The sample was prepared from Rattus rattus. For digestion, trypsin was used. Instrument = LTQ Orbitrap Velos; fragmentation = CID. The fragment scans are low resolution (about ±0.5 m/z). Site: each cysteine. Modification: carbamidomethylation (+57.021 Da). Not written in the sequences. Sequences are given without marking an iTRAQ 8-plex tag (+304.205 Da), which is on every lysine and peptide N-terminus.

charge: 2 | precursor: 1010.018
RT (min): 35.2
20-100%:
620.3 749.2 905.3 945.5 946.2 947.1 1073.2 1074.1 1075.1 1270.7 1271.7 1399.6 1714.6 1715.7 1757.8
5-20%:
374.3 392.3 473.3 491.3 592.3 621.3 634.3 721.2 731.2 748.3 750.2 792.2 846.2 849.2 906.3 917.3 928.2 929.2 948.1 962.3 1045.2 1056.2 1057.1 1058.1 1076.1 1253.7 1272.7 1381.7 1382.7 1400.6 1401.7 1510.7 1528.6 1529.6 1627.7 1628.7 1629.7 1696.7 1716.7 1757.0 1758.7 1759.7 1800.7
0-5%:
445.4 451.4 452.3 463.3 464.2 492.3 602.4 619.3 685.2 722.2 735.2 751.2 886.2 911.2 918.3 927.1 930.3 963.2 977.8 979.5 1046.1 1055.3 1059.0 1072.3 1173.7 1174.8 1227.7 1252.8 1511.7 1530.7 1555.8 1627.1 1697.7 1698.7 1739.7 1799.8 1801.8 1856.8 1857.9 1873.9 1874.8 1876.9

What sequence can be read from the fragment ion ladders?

With m/z 1010.018 and charge 2+, the precursor has a neutral mass of 2018.021 Da.

We read the y series from the C-terminus, starting from water plus a proton (19.018):
y 634.3: +615.3 = an open gap
y 735.2: +100.9 = T
y 792.2: +57.0 = G
y 849.2: +57.0 = G
y 946.2: +97.0 = P
y 1270.7: +324.5 = an open gap
y 1399.6: +128.9 = E
y 1528.6: +129.0 = E
y 1627.7: +99.1 = V
Taking the last y ion from MH+ leaves 391.3 = S with the terminal +304.21

The b-ion series, read from the N-terminus, with a start of 1.007 (one proton):
b1 392.3: +391.3 = S with the terminal +304.21
b2 491.3: +99.0 = V
b3 620.3: +129.0 = E
b4 749.2: +128.9 = E
b5 846.2: +97.0 = P
b6 945.5: +99.3 = V
b 1227.7: +282.2 = an open gap
b 1555.8: +328.1 = an open gap
b 1757.8: +202.0 = a gap that could be A + M, or D + S, or T + T
Gap from the last b ion to MH+ - H2O: 243.2 = a gap that could be D + Q, or E + N, or G + W, or R + S

b 945.5 plus y 946.2 differs from the neutral mass plus two protons by 128.3 = Q
b 1555.8 plus y 634.3 differs from the neutral mass plus two protons by 170.1 = a gap that could be A + V, or G + L/I

These steps get as far as SVEEPVQPGGT<170.1><202.0><243.2>, leaving the gaps open.

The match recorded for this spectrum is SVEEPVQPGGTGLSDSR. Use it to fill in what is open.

- GL: calculated 170.106, observed 170.1
- SD: calculated 202.059, observed 202.0
- SR: calculated 243.133, observed 243.2
Calculated mass 2018.022 Da; observed 2018.021 Da.

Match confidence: 99%
Fragment matches: {"y6": 634.3, "y7": 735.2, "y8": 792.2, "y9": 849.2, "y10": 946.2, "y13": 1270.7, "y14": 1399.6, "y15": 1528.6, "y16": 1627.7, "b1": 392.3, "b2": 491.3, "b3": 620.3, "b4": 749.2, "b5": 846.2, "b6": 945.5, "b9": 1227.7, "b13": 1555.8, "b15": 1757.8, "y14-H2O": 1381.7, "y15-H2O": 1510.7, "b3-H2O": 602.4, "b15-H2O": 1739.7, "a2": 463.3, "a3": 592.3, "a4": 721.2, "b2 isotope": 492.3, "b3 isotope": 621.3, "b4 isotope": 750.2, "y10 isotope": 947.1, "y13 isotope": 1271.7, "y14 isotope": 1400.6, "y15 isotope": 1529.6, "y16 isotope": 1628.7, "b15 isotope": 1758.7}